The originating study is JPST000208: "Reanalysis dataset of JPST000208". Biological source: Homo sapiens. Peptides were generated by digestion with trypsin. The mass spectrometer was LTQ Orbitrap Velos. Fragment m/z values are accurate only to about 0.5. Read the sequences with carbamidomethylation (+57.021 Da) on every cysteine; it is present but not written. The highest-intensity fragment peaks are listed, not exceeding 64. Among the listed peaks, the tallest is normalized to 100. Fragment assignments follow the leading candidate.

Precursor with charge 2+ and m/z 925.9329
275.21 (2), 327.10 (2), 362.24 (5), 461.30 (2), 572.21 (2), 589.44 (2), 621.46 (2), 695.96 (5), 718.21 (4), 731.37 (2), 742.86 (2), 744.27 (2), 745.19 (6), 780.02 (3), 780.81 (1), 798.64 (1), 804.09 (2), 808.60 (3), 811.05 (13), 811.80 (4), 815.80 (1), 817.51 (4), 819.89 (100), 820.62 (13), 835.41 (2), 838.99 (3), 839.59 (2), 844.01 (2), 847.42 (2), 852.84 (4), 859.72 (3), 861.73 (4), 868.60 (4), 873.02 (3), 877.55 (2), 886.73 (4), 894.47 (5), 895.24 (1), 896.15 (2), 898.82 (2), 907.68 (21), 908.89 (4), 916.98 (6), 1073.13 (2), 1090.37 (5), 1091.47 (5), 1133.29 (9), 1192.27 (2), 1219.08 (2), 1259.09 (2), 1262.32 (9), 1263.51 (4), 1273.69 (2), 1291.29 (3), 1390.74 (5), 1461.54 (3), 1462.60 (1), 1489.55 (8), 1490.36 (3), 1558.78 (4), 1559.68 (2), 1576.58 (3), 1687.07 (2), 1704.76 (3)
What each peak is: [(275.21, "y3+ +GAK"), (362.24, "y4+ +S"), (461.30, "y5+ +V"), (718.21, "y7+ +EQ"), (1090.37, "y10+ +RSE"), (819.89, "y15++"), (1133.29, "b10+"), (1262.32, "b11+ +E"), (1489.55, "b13+ +QV"), (1576.58, "b14+ +S"), (1704.76, "b16+ +GA"), (572.21, "y6-NH3+"), (811.05, "y15-H2O++"), (1461.54, "a13+"), (1263.51, "b11+ 13C"), (1490.36, "b13+ 13C")]
Best match: PDSNFAERSEEQVSGAK (0.99)
Mods: none
Chemical formula: C76H119N23O31
Error: +3.8 ppm
Intensity explained: 52%
Bonds covered: 8 of 16
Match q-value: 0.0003
Protein: 2-hydroxyacyl-CoA lyase 1 (HACL1, Q9UJ83)
Location: 2-18
Neutral mass: 1849.851 Da
Residues whose order the peaks leave open: P1-D2, S3-E7, R8-E10, G15-A16